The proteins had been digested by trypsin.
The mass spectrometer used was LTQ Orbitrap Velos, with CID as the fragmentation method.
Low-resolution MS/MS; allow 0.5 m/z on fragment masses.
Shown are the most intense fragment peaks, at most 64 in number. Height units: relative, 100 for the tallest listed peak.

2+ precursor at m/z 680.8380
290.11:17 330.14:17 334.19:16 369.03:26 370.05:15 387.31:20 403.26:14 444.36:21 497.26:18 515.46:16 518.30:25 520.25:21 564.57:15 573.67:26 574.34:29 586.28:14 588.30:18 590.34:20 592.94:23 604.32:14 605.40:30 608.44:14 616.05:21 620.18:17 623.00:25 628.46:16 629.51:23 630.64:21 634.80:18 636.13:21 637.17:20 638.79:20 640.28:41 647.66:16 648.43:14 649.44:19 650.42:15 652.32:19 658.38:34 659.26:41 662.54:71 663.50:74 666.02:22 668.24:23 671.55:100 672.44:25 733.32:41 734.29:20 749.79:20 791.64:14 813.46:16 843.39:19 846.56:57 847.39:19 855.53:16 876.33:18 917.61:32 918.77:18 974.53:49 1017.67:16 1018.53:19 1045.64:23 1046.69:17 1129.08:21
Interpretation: DVTAGAIQSDIN[Deamidated]R
ID confidence: 0.98
Modified residues: deamidation on N12
Chemical formula: C55H93N17O23
Calculated mass: 1359.6630 Da
Bond coverage: 9 of 12
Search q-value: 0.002
Order taken from the database: D1-T3, N12-R13
What each peak is: 290.11 y2; 387.31 b4; 403.26 y3; 444.36 b5; 497.26 b6-H2O; 515.46 b6; 518.30 y4; 605.40 y5; 628.46 b7; 671.55 precursor-H2O^2+; 733.32 y6; 734.29 y6 13C; 846.56 y7; 847.39 y7 13C; 917.61 y8; 918.77 y8 13C; 974.53 y9; 1045.64 y10; 1046.69 y10 13C